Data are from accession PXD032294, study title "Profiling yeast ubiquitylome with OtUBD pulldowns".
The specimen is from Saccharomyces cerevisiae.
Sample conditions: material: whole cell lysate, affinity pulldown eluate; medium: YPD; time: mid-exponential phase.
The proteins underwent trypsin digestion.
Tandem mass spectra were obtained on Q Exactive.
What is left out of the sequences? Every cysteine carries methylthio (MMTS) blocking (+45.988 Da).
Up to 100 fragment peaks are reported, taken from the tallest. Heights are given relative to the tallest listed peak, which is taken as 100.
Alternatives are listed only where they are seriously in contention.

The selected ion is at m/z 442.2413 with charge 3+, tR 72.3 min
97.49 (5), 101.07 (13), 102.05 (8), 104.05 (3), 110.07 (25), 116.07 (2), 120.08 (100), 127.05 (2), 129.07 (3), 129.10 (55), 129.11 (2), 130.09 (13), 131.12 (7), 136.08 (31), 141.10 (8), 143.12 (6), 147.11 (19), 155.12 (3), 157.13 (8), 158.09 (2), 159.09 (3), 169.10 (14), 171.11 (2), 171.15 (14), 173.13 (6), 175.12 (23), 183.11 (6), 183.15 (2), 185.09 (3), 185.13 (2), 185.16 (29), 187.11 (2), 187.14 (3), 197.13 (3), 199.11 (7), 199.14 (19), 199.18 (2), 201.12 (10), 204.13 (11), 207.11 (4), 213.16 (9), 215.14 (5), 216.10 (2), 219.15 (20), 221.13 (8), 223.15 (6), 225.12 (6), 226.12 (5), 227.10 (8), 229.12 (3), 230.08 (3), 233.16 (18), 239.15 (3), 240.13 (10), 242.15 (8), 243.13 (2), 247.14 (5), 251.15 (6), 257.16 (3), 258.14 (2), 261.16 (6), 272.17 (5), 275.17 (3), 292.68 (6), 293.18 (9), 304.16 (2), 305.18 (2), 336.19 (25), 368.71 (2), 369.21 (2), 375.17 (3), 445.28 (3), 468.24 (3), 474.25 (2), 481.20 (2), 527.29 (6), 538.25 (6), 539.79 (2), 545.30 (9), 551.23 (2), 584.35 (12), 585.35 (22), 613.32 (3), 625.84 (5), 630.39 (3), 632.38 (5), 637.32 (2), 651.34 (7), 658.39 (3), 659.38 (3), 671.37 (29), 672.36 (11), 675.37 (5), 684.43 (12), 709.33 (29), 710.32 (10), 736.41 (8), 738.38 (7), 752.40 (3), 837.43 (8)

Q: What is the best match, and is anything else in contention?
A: VFLQKPYNMGK (99%)

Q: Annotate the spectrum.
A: {"immonium Q": 101.07, "immonium M": 104.05, "immonium F": 120.08, "y1-H2O": 129.10, "y1-NH3": 130.09, "immonium Y": 136.08, "y1": 147.11, "y2-NH3": 187.11, "y2": 204.13, "a2": 219.15, "b2": 247.14, "int. PYN": 375.17, "y9++": 539.79, "y10++": 613.32, "y6": 709.33, "y7": 837.43}

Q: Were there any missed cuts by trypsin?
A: No, none.

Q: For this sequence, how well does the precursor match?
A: The error is +0.9 ppm, given a calculated m/z of 442.2409.

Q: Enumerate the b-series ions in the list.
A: b2.

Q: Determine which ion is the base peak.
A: The ion observed at m/z 120.08 is immonium F. It represents the immonium ion of phenylalanine.